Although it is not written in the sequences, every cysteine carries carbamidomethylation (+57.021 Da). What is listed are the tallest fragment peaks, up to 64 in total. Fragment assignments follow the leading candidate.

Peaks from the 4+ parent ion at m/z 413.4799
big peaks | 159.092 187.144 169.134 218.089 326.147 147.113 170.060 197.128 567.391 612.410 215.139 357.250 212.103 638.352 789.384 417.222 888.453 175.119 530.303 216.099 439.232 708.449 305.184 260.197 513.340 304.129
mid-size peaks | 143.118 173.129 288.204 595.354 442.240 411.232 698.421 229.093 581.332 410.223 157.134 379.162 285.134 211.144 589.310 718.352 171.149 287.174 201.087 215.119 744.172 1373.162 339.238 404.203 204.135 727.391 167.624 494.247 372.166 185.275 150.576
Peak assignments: 147.113 y1; 305.184 y3; 442.240 y4; 589.310 y5; 718.352 y6; 789.384 y7; 888.453 y8; 212.103 b2; 326.147 b3; 439.232 b4; 287.174 y3-H2O; 411.232 a4; 339.238 int. LKP
Proposed peptides:
* PNNLKPVVAEFHGTK - 99%
Molecular formula: C75H119N21O21
Calculated monoisotopic mass: 1649.8889 Da
Intensity explained: 24%
Cleavages seen: 10 of 14
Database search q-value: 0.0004
Source protein: Serotransferrin (TF, Q29443)
Species: Bos taurus
Stretches of unproven order: P1-N2, K5-V7, G13-T14

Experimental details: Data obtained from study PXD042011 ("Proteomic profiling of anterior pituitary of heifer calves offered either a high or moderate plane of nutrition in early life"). In terms of species, the sample is from Bos taurus. Frozen pituitary tissue was bead-homogenised and the protein extracted, then digested with the PreOmics iST kit. Label-free LC-MS/MS used an M-Class UPLC coupled to a Q Exactive HF-X in random order. Proteins were quantified with MaxQuant. Sample conditions: material: anterior pituitary; time: 21 weeks of age. The digest was prepared with trypsin. Fragmentation method: HCD.